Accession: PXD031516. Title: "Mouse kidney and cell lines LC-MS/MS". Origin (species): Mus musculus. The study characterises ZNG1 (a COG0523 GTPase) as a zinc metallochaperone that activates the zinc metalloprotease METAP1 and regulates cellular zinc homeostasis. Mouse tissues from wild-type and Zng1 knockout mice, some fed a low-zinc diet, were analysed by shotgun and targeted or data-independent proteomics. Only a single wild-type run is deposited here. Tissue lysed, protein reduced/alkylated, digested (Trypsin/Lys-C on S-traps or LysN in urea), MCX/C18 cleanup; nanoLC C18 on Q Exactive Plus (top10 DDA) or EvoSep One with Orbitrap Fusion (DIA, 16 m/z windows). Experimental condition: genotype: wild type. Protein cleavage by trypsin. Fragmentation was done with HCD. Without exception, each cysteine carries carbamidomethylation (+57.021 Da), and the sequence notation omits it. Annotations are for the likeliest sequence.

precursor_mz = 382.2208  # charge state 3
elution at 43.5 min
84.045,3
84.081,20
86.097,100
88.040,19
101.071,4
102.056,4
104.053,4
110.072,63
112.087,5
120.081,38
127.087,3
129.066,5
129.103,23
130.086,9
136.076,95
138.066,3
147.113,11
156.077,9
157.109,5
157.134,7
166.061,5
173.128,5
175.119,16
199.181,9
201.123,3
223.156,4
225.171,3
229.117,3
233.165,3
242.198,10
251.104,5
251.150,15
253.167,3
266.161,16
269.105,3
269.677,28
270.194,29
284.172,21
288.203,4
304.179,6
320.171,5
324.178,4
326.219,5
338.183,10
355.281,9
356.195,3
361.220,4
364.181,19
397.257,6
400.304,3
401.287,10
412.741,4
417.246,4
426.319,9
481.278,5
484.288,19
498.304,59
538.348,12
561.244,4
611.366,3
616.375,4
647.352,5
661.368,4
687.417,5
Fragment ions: 147.113 y1+ +K | 284.172 y2+ +H | 397.257 y3+ +L | 484.288 y4+ +S | 647.352 y5+ +Y | 324.178 y5++ | 270.194 b2+ +RL | 498.304 b4+ +LD | 661.368 b5+ +Y | 129.103 y1-H2O+ | 130.086 y1-NH3+ | 266.161 y2-H2O+ | 253.167 b2-NH3+ | 127.087 b2-NH3++ | 481.278 b4-NH3+ | 242.198 a2+ | 355.281 a3+ | 173.128 internal SL-CO | 201.123 internal SL | 223.156 internal LH-CO | 229.117 internal LD | 251.104 internal YS | 251.150 internal LH | 320.171 internal SLH-H2O | 338.183 internal SLH | 84.081 imm K-NH3 | 86.097 imm L/I | 88.040 imm D | 110.072 imm H | 112.087 imm R-NH3 | 136.076 imm Y
Candidate: RLLDYSLHK (confidence 99%)
Modified residues: none
Theoretical neutral mass: 1143.6400 Da
Bond coverage: 6 of 8
Protein: Protein canopy homolog 3 (Cnpy3, Q9DAU1)
Residues: 106-114
Order not fixed by the main ion series: R1-L2, L3-D4